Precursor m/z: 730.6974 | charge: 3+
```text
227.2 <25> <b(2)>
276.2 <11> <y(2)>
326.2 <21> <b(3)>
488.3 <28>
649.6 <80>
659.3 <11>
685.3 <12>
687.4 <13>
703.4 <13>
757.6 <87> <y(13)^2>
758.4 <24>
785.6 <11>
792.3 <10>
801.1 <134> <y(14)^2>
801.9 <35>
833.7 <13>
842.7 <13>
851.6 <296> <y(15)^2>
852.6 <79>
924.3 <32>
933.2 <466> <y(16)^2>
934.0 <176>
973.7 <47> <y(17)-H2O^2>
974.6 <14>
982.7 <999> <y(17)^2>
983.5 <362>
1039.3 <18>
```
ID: IIVYTSPDSTLQIC(cam)GHEEK
Estimated probability: 0.90
PTMs: carbamidomethylation on C14 | Chemical formula: C95H152N24O33S | Calculated mass: 2189.0674 Da | Precursor mass error: +1.3 ppm | Cleavages seen: 6 of 18 | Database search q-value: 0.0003 | From protein: Phosphopentomutase (DeoB, Q601I1) | Location: 197-215

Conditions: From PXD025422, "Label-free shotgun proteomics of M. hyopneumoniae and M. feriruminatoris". Species in the dataset: Mesomycoplasma hyopneumoniae 232 and Mycoplasma feriruminatoris. Recorded for this sample: strain: 232; material: cells; medium: Hayflick medium without glucose with 0.5% sodium pyruvate; time: 48 h growth. Digestion of the proteins employed trypsin. Fragment spectra were generated by CID and measured on LTQ Orbitrap Velos. The fragment scans are low resolution (about ±0.5 m/z).